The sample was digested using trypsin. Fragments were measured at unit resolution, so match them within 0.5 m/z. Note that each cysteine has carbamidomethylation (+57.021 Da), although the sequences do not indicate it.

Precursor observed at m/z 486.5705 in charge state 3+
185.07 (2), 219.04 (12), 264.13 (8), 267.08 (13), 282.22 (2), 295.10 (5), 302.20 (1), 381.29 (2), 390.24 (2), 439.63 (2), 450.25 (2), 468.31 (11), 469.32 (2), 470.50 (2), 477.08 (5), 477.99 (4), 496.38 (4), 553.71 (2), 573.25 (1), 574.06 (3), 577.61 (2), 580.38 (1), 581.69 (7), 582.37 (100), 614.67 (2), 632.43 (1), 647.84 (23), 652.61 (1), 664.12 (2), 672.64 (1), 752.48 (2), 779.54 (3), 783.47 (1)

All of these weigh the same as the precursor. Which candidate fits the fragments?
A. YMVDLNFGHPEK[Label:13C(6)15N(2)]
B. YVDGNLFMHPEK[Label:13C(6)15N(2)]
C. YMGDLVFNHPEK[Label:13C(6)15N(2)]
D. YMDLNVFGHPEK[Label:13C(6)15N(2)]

Result: C, YMGDLVFNHPEK[Label:13C(6)15N(2)].

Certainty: 99%
Labelled peaks: a2 or y2-NH3 = 267.08; b2 = 295.10; y8++ = 496.38; y9++ = 553.71; y10++ = 582.37; y11++ = 647.84; y6 = 779.54